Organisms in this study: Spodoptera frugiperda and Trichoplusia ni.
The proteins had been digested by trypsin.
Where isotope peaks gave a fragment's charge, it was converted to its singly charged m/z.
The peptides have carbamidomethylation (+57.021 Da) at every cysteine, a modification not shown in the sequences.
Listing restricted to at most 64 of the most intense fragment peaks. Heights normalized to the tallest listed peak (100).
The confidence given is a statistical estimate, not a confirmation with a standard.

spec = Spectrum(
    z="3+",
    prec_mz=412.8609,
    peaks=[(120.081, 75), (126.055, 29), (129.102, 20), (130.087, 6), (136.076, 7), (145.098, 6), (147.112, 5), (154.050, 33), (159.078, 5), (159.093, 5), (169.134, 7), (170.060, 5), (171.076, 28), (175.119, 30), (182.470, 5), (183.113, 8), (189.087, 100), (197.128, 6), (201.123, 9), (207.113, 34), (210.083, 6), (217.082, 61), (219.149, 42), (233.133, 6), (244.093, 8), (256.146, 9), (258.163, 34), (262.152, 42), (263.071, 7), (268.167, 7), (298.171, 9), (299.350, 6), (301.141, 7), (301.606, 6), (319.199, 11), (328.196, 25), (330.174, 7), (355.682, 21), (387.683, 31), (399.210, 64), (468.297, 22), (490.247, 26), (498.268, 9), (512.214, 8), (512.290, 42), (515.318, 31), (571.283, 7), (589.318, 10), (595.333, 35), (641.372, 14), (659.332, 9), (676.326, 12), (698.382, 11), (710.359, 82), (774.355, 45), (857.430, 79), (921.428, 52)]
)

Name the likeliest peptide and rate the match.
1. SEVFDM(ox)LHSR	0.99

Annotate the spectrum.
175.12 [y(1)+], 262.15 [y(2)+], 399.21 [y(3)+], 512.29 [y(4)+], 659.33 [y(5)+], 330.17 [y(5)++], 774.36 [y(6)+], 387.68 [y(6)++], 921.43 [y(7)+], 217.08 [b(2)+], 595.33 [y(5)-CH4SO+], 298.17 [y(5)-CH4SO++], 710.36 [y(6)-CH4SO+], 355.68 [y(6)-CH4SO++], 857.43 [y(7)-CH4SO+], 189.09 [a(2)+], 263.07 [internal DM(ox)], 120.08 [imm. F]

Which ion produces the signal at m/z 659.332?
The signal at m/z 659.332 corresponds to y(5)+, namely the last 5 residues (MLHSR), charge 1+.

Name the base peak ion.
Peak at m/z 189.087, assigned a(2)+: the first 2 residues (SE), charge 1+, minus CO.